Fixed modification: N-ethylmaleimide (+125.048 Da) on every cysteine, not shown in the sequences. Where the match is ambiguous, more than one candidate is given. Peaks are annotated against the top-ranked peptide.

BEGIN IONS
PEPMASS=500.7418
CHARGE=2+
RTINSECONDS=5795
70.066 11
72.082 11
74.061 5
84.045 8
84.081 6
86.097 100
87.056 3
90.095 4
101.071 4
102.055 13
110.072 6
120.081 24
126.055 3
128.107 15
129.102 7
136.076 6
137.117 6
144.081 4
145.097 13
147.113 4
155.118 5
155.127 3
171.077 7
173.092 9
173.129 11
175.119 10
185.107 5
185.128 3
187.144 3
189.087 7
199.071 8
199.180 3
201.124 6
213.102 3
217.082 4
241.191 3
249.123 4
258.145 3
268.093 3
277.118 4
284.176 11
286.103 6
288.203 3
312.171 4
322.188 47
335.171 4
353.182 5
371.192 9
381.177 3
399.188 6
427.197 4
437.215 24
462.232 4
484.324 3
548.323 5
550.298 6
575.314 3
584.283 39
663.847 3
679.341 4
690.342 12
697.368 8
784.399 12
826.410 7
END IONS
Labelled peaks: 175.119: y1 +R; 322.188: y2 +F; 437.215: y3 +D; 584.283: y4 +F; 697.368: y5 +L; 784.399: y6 +S; 217.082: b2 +ES; 199.071: b2-H2O; 286.103: b3-H2O; 399.188: b4-H2O; 102.055: a1; 189.087: a2; 173.129: int. SL-CO; 201.124: int. SL; 84.045: imm(E-H2O); 86.097: imm(L/I); 120.081: imm(F)
Match: ESSLFDFR
Probability: 0.99
Precursor error: +2.9 ppm | Bonds covered: 6 of 7 | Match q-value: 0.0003 | From protein: Vacuolar protein sorting-associated protein 45 (Vps45, Q9VHB5) | Position in protein: 199-206 | Precursor neutral mass: 999.469 Da | Order not fixed by the main ion series: E1-S2

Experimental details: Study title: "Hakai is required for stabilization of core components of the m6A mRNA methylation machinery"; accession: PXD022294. The sample analysed here came from Drosophila melanogaster. S2R+ cells depleted by dsRNA over 6 days, MG132 for 6 h before RIPA lysis; SILAC heavy/light lysates mixed 1:1, in-gel trypsin digestion, C18 StageTips; LC-MS/MS on Q Exactive Plus, MaxQuant quantification. Experimental condition: strain: S2R+; material: cells; silac mix: Hakai knockdown (heavy) vs lacZ control knockdown (light), forward. The proteins were cleaved with trypsin. Setup: Q Exactive Plus, HCD.